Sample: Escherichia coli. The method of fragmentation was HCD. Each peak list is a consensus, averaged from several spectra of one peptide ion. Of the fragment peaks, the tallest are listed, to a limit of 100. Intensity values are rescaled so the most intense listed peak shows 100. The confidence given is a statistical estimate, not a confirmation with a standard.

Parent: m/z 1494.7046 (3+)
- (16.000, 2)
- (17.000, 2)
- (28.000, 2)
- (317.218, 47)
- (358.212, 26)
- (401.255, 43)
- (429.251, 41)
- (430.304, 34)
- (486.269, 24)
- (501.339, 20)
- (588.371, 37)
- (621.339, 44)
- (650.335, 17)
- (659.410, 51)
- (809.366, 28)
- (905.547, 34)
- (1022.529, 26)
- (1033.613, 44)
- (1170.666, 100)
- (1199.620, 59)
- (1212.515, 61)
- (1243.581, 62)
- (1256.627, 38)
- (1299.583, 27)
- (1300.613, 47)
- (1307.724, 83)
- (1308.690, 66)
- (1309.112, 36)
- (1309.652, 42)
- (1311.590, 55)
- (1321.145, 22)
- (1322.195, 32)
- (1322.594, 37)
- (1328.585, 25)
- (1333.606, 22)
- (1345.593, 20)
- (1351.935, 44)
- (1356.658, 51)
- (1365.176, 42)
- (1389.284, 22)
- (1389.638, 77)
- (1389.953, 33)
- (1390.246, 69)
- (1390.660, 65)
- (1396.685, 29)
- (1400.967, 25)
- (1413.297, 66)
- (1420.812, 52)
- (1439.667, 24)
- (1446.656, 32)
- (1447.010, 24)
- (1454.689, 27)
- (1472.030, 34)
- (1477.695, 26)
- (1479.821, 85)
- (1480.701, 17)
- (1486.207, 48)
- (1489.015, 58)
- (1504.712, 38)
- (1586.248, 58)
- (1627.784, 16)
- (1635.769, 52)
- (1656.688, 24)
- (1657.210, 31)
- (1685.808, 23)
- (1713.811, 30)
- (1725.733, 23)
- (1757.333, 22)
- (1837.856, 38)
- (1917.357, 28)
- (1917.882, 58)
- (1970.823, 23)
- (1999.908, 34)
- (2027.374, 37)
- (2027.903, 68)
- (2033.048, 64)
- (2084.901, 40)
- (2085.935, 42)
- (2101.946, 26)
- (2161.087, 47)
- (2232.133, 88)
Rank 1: APLFGYC[+57.0215]C[+57.0215]SGVVYTEHENPEETMYQVLHHQFVASALAVK
Assignment confidence: high
Calculated mass: 4481.0919 Da
Cleavages seen: 23 of 38
Protein: 6-phospho-beta-glucosidase BglA (bglA, Q46829)
Species: Escherichia coli
Residues whose order the peaks leave open: A1-L3, G10-V11, T14-H16, P19-V26, F31-V32, A37-K39
Assigned peaks:
y(3) 317.218
y(4) 430.304
y(5) 501.339
y(6) 588.371
y(7) 659.410
y(9) 905.547
y(10) 1033.613
y(11) 1170.666
y(12) 1307.724
y(13) 1420.812
y(21)(2+) 1199.620
y(22)(2+) 1256.627
y(23)(2+) 1321.145
y(26)(2+) 1504.712
y(27)(2+) 1586.248
y(28)(2+) 1635.769
y(30)(2+) 1713.811
y(31)(2+) 1757.333
y(33)(2+) 1917.357
y(35)(2+) 2027.374
y(36)(3+) 1400.967
b(4) 429.251
b(5) 486.269
b(7) 809.366
b(11) 1212.515
b(12) 1311.590
b(17) 1970.823
b(18) 2084.901
b(28)(2+) 1656.688
a(4) 401.255
parent-17(3+) 1489.015
int. PLF 358.212
b(28)(2+) M+1 1657.210
y(33)(2+) M+1 1917.882
y(35)(2+) M+1 2027.903
b(18) M+1 2085.935